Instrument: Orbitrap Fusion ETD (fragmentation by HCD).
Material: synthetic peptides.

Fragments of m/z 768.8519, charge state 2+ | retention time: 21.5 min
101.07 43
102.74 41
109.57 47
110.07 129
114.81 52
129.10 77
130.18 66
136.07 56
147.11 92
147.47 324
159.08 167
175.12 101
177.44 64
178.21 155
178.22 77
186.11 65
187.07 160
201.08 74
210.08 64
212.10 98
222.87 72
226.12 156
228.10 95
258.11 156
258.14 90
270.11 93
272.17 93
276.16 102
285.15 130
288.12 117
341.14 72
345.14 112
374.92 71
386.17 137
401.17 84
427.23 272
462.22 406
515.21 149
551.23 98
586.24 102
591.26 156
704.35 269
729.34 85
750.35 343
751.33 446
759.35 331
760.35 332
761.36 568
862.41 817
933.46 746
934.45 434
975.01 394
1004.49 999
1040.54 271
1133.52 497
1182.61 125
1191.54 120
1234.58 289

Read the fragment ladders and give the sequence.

Precursor record: m/z 768.8519 | charge 2+ | neutral mass 1535.689 Da.

y ladder (C-terminus first), start = water + proton (19.018):
y1 147.11: +128.09 = K
y2 276.16: +129.05 = E
y 462.22: +186.06 = tentatively W, or A + D, or E + G, order unknown
y 591.26: +129.04 = E
y 704.35: +113.09 = L/I
y 761.36: +57.01 = G
y 862.41: +101.05 = T
y 933.46: +71.05 = A
y 1004.49: +71.03 = A
y 1133.52: +129.03 = E
y 1234.58: +101.06 = T
Last y ion to whole peptide (MH+): 302.12 = a gap that this step does not resolve

Together the steps give <302.12>TEAATGLE<186.06>EK, with each open stretch written as its mass. Mass does not tell L from I, so L stands for either.

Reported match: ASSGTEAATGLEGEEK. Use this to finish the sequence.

ASSG weighs 302.123, for the gap of 302.12.
GE weighs 186.064, for the gap of 186.06.
Peptide mass: 1535.695 Da (calculated).

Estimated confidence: 0.90
Ions assigned:
y1-18: 129.10
y1: 147.11
b2: 159.08
int. EG: 187.07
int. EA: 201.08
b3-18: 228.10
y2-18: 258.14
int. GTE-18: 270.11
y2: 276.16
int. GTE: 288.12
b5-18: 386.17
y4: 462.22
b6-18: 515.21
b7-18: 586.24
y5: 591.26
y6: 704.35
precursor-17^2: 760.35
y7: 761.36
y8: 862.41
y9: 933.46
y10: 1004.49
y11: 1133.52
y12: 1234.58